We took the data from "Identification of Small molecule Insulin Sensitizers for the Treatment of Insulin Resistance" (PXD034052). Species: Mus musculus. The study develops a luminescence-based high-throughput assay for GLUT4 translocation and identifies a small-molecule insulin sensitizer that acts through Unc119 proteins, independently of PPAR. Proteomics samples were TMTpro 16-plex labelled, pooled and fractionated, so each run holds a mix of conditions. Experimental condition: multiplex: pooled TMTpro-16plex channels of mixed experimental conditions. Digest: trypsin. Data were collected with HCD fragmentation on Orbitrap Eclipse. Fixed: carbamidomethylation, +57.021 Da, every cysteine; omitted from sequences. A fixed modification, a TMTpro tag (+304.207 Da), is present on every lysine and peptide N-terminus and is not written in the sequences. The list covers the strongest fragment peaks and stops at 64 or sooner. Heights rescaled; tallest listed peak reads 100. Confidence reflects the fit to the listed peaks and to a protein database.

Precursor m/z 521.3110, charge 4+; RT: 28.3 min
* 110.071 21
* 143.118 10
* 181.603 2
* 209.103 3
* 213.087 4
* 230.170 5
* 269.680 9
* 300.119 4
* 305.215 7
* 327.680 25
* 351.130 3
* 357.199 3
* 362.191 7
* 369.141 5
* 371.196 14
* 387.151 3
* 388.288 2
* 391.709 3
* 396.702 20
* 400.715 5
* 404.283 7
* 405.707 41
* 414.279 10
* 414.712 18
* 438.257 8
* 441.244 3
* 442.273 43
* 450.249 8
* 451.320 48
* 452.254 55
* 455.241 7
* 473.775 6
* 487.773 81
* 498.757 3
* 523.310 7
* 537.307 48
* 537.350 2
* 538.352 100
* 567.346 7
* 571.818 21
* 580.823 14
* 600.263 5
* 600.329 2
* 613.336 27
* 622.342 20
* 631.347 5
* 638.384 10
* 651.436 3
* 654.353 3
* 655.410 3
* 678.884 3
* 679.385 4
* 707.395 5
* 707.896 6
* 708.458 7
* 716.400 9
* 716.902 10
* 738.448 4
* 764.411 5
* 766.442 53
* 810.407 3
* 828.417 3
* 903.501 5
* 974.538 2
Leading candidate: VYAQHAVSTLGISK 99%
Modifications: only the fixed ones | Molecular formula: C82[13C]14H158N20[15N]4O26 | Mass error: +0.9 ppm | Matched intensity: 64% | Cleavages seen: 13 of 13 | Taxon: Mus musculus | Residues whose order the peaks leave open: none
Fragment ions:
110.07	immonium H
209.10	HA internal
269.68	y_2++
305.22	tag ion
404.28	b_1
451.32	y_1
452.25	b_5++
487.77	b_6++
537.31	b_7++
538.35	y_2
567.35	b_2
571.82	b_8-H2O++
580.82	b_8++
622.34	b_9-H2O++
631.35	b_9++
638.38	b_3
651.44	y_3
678.88	b_10-H2O++
679.39	b_10-H2O++ iso1
707.40	b_11-H2O++
707.90	b_11-H2O++ iso1
708.46	y_4
716.40	b_11++
716.90	b_11++ iso1
738.45	a_4
766.44	b_4
903.50	b_5
974.54	b_6